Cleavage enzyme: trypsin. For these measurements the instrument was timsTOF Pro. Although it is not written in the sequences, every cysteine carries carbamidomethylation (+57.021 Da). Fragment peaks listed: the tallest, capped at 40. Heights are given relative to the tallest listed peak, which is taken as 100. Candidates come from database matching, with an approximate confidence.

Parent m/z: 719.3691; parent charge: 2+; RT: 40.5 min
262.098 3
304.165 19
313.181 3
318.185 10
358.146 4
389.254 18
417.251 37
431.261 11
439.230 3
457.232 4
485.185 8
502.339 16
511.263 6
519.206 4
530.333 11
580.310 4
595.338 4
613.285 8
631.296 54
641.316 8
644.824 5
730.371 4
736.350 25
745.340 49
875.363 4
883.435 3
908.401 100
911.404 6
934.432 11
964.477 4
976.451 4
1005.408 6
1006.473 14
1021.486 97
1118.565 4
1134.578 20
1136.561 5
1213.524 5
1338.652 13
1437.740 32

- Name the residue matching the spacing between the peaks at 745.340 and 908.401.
  The gap equals 163.061 and corresponds to tyrosine (Y), which has a residue mass of 163.063.

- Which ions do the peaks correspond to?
  304.165 -> b_3+; 389.254 -> a_4+; 417.251 -> b_4+; 485.185 -> int PEEE; 502.339 -> a_5+; 530.333 -> b_5+; 613.285 -> y_5-H2O+; 631.296 -> y_5+; 641.316 -> y_10++; 745.340 -> y_6+; 908.401 -> y_7+; 1021.486 -> y_8+; 1134.578 -> y_9+; 1338.652 -> y_11+

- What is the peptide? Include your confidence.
  VGFIIYNPEEEK (almost certain)

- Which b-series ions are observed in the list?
  b3, b4 and b5.